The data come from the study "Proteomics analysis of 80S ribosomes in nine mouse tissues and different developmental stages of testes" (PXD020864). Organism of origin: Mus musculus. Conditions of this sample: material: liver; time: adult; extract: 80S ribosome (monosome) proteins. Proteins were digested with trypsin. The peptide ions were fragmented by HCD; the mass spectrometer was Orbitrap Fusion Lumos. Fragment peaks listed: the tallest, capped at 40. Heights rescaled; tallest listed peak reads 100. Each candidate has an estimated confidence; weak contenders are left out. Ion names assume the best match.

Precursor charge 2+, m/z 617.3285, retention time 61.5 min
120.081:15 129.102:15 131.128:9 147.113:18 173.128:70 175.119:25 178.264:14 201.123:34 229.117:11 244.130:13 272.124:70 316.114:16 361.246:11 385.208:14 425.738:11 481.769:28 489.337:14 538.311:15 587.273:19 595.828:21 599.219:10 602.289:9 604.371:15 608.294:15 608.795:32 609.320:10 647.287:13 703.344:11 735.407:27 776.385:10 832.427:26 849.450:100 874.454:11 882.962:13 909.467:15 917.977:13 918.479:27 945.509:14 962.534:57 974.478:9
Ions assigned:
147.113 → y1
361.246 → y3
489.337 → y4
604.371 → y5
735.407 → y6
849.450 → y7
962.534 → y8
481.769 → y8(2+)
538.311 → y9(2+)
272.124 → b2
385.208 → b3
129.102 → y1-18
832.427 → y7-17
945.509 → y8-17
244.130 → a2
Proposed peptide: (carb)-DILNMDKTLK
Reliability: fairly confident
Modifications: carbamylation on the N-terminus; Formula: C52H92N14O18S; Monoisotopic mass: 1232.6435 Da; Backbone bonds with an ion: 8 of 9; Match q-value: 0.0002; Protein's organism: Mus musculus